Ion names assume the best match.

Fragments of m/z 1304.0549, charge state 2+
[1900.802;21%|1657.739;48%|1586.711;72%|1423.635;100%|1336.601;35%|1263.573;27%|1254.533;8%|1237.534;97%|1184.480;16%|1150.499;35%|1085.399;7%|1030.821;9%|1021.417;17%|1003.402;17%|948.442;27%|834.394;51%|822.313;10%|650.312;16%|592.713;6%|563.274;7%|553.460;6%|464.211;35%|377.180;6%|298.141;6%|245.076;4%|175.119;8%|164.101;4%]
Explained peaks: y1 +R (175.119), y3 +SD (377.180), y4 +S (464.211), y5 +V (563.274), y6 +S (650.312), y8 +PS (834.394), y9 +N (948.442), y11 +SD (1150.499), y12 +S (1237.534), y13 +V (1336.601), y14 +S (1423.635), y15 +Y (1586.711), y16 +A (1657.739), y18 +DQ (1900.802), y23++ (1254.533), b7 (822.313), b9 +QA (1021.417), b10 +Y (1184.480), b3-H2O (298.141), b9-H2O (1003.402), int DE (245.076)
Sequence: VSEFDEDQAYSVSSDNPSSVSSDR, 99%
Chemical formula: C106H159N29O48
Calculated mass: 2606.0892 Da
Organism: Arabidopsis thaliana
Specificity: one end was not made by the enzyme
Order not shown by the fragments: S2-E6, S14-D15, P17-S18, S22-D23

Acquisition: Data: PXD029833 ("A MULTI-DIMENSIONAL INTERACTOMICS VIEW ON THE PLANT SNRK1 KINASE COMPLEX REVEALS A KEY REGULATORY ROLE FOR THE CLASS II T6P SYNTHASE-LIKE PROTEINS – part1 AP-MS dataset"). Species of origin: Arabidopsis thaliana. Proteolysis: trypsin.